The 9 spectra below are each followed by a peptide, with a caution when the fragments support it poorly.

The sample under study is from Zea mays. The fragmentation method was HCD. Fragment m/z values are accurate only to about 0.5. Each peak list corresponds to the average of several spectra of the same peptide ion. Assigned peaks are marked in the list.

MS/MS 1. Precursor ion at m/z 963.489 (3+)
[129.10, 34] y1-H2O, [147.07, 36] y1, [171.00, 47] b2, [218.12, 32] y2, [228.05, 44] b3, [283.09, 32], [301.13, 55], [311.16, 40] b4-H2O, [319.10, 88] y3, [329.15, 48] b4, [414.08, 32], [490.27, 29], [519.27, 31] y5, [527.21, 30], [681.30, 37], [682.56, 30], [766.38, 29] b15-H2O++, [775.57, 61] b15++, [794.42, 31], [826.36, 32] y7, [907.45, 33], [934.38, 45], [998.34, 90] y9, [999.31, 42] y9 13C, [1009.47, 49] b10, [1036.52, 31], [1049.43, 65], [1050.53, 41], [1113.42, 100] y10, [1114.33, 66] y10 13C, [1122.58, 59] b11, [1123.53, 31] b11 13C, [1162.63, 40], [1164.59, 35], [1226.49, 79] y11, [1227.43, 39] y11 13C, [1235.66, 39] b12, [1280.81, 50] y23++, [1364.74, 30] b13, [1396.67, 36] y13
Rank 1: IGGTPAVIHYLLEQGLLDGDC(cam)M(ox)TVTAK
Reliability: 0.99
Lower-ranked matches: none close

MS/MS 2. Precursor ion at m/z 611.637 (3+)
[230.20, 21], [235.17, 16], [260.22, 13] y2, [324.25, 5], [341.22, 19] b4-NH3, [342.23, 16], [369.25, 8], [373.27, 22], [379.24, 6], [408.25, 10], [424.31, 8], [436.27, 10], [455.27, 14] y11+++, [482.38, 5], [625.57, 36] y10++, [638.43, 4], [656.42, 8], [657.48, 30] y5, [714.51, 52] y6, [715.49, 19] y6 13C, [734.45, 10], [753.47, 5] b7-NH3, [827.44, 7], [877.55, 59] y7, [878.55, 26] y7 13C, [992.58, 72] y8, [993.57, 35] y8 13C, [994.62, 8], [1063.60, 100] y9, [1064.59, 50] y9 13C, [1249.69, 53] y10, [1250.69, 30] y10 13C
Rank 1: GGQDLIWADYGPHYIK
Reliability: 0.90
Lower-ranked matches: none close

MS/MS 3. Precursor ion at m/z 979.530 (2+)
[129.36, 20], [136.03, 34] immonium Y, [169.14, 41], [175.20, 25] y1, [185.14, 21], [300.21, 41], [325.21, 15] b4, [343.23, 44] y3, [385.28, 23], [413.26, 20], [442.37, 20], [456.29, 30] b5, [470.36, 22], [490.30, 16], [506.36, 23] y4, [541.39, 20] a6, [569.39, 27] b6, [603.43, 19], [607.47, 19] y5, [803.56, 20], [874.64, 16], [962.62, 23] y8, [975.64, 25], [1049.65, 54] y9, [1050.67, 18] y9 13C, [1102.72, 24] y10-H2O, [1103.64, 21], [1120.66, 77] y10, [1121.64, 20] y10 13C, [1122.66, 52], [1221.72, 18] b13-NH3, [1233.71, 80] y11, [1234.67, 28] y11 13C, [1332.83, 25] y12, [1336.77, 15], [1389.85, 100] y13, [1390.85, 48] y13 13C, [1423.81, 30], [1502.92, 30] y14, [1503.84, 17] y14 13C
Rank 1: GVPAMIGVLASNQLTYPAR
Reliability: 0.99
Lower-ranked matches: none close

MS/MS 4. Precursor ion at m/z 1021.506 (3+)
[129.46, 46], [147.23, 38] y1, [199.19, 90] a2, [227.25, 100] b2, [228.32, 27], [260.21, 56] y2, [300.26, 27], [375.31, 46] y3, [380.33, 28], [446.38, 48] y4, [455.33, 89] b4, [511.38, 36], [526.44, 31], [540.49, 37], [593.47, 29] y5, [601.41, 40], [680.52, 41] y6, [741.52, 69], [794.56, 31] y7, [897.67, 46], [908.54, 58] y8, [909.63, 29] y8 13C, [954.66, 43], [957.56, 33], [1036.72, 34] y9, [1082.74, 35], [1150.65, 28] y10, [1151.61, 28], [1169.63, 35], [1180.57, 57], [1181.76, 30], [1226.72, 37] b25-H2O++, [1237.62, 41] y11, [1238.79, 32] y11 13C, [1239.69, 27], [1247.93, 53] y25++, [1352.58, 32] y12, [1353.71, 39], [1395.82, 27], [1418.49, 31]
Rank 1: ILLDIANGNKPASASSGTN(deam)SNQNNSFADLK
Reliability: 0.50
Lower-ranked matches: ILLDIANGNKPASASSGTNSN(deam)QNNSFADLK [0.20]; ILLDIAN(deam)GNKPASASSGTNSNQNNSFADLK [0.15]; ILLDIANGNKPASASSGTNSNQ(deam)NNSFADLK [0.05]

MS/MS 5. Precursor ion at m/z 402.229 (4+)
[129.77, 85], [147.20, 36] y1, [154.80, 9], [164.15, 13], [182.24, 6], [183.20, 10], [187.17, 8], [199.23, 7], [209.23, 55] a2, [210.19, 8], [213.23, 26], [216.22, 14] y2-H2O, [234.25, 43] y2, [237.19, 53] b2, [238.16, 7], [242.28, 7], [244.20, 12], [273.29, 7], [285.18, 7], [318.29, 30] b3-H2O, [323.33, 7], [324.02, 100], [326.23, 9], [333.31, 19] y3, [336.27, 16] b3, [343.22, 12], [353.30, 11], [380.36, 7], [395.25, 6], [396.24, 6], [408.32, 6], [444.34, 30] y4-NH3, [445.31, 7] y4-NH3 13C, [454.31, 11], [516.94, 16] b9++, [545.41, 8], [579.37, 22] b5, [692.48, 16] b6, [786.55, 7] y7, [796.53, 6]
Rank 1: HVVQDLKPDIQVSK
Reliability: 0.99
Lower-ranked matches: none close

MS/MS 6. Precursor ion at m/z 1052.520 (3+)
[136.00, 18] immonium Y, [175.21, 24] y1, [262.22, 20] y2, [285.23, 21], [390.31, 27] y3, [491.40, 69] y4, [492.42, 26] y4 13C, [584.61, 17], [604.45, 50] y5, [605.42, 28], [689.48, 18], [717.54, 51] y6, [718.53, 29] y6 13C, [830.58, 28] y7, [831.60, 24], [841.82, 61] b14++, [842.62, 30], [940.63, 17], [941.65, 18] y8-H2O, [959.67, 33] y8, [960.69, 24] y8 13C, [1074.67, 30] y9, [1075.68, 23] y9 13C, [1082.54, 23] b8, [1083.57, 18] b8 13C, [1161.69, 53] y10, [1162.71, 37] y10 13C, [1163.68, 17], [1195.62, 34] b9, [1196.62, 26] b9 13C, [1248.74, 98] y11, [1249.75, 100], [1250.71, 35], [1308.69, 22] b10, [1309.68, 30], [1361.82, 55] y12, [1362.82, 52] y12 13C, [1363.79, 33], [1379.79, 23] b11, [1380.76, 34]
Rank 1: FDNQYYHNILAMNGLLSSDEILLTQSR
Reliability: 0.99
Lower-ranked matches: none close

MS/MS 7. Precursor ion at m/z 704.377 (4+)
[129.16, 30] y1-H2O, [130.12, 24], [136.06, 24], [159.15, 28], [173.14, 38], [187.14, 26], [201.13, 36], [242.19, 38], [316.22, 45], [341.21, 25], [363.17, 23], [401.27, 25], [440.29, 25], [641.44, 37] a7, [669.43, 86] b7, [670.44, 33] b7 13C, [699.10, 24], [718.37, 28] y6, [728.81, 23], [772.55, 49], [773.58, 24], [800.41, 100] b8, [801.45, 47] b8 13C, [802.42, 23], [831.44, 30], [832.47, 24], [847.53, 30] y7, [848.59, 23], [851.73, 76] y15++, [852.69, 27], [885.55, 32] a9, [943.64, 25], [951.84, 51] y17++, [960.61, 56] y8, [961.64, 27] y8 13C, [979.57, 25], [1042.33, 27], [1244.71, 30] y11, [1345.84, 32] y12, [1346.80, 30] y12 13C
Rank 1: GRLGPGMMITVDLQTGQVLENTEVKK
Reliability: 0.90
Lower-ranked matches: none close

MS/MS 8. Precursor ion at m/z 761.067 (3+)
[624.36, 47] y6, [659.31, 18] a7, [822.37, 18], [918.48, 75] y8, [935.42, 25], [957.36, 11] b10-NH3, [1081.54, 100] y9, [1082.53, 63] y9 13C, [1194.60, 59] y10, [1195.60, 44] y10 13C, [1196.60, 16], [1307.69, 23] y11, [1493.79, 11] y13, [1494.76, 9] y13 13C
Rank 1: GINTETATDALLYFFGAHVIK
Reliability: 0.90
Lower-ranked matches: none close

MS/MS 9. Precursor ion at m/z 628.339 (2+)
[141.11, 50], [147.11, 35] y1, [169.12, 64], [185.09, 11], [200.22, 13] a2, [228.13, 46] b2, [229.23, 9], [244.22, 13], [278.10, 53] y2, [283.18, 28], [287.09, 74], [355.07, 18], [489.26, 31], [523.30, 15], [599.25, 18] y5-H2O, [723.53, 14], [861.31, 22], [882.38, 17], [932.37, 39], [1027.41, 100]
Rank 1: KVPANEEPIMK
Reliability: 0.90
Lower-ranked matches: none close